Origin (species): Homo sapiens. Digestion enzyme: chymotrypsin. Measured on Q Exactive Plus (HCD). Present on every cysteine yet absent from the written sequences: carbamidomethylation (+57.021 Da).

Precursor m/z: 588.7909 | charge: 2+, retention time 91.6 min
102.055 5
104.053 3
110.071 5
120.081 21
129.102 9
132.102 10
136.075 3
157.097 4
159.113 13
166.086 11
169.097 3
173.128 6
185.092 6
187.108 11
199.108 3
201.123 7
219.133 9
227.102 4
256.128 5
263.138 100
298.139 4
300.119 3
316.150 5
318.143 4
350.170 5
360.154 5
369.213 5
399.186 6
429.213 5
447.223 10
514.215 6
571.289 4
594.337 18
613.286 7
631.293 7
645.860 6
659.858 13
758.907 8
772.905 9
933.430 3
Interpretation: VSETVDVPSPF
Match confidence: 99%
Mods: none; Chemical formula: C53H81N11O19; Calculated monoisotopic mass: 1175.5710 Da; Error: -3.2 ppm; Cleavages seen: 7 of 10; Source protein: Microtubule-associated protein 1A (MAP1A, P78559); Measured neutral mass: 1175.567 Da; Residues whose order the peaks leave open: V1-S2, T4-D6
What each peak is: 166.086 y1 +F, 263.138 y2 +P, 350.170 y3 +S, 447.223 y4 +P, 187.108 b2 +VS, 316.150 b3 +E, 631.293 b6 +TVD, 429.213 y4-H2O, 169.097 b2-H2O, 298.139 b3-H2O, 399.186 b4-H2O, 613.286 b6-H2O, 159.113 a2, 157.097 PS-CO internal, 173.128 TV-CO internal, 185.092 PS internal, 201.123 TV internal, 102.055 imm E, 120.081 imm F